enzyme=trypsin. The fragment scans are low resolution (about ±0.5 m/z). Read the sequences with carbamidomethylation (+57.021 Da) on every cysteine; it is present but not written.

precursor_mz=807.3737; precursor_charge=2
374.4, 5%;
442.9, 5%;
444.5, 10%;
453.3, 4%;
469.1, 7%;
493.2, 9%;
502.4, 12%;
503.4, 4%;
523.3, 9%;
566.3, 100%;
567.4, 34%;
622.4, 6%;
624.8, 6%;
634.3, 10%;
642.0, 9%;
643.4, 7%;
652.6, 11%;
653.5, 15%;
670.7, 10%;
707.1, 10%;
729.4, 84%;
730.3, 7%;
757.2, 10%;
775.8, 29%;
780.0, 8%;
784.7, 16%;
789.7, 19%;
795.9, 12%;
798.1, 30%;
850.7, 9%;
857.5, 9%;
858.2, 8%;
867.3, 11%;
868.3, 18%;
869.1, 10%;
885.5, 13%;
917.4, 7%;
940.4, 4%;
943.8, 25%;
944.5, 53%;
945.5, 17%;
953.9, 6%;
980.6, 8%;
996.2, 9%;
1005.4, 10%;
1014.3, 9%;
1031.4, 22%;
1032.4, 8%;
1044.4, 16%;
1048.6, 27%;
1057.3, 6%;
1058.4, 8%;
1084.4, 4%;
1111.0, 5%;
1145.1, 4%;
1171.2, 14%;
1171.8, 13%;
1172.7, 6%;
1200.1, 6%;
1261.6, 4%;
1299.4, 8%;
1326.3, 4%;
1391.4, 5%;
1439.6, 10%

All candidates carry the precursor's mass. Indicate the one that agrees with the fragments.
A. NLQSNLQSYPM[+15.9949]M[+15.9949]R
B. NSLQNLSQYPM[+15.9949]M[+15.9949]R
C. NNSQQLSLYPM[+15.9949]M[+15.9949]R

The answer is B, NSLQNLSQYPM[+15.9949]M[+15.9949]R. A count of matched b and y ions gives 13 for A, 16 for B and 8 for C.

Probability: 0.99
Annotation: 469.1: y3 | 566.3: y4 | 729.4: y5 | 857.5: y6 | 944.5: y7 | 1057.3: y8 | 1299.4: y10 | 707.1: y11 2+ | 757.2: b7 | 885.5: b8 | 1048.6: b9 | 1439.6: b12 | 868.3: b8-NH3 | 1031.4: b9-NH3 | 798.1: p-H2O 2+ | 567.4: y4 M+1 | 730.3: y5 M+1 | 869.1: b8-NH3 M+1 | 945.5: y7 M+1 | 1032.4: b9-NH3 M+1